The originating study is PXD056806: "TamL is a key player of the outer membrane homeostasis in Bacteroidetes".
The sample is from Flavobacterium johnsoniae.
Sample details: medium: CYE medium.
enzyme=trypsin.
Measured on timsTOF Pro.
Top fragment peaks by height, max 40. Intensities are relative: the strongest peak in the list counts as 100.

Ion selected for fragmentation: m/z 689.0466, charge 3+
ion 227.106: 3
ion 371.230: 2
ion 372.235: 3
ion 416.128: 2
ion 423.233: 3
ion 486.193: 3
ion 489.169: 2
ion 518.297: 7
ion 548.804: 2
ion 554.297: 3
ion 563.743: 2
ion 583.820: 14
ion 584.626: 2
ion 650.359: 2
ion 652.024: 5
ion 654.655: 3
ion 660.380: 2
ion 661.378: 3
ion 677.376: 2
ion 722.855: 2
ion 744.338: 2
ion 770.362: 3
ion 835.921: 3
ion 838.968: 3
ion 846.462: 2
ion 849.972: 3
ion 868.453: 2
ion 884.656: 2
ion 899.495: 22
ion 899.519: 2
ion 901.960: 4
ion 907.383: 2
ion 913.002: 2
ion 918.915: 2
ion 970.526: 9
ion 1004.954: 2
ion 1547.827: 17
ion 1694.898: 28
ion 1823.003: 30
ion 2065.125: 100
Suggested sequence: IEKFPMVLHAPENIGLTR 90%
Molecular formula: C94H153N25O25S; Theoretical neutral mass: 2064.1190 Da; Error: -0.5 ppm; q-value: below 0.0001; Neutral mass: 2064.118 Da
Assignments: 899.495 = y8; 970.526 = y9 +A; 554.297 = y10^2 +H; 660.380 = y12^2 +VL; 1547.827 = y14 +PM; 1694.898 = y15 +F; 1823.003 = y16 +K; 371.230 = b3 +IEK; 518.297 = b4 +F; 423.233 = b7^2 +PMV; 583.820 = b10^2 +LHA; 2065.125 = precursor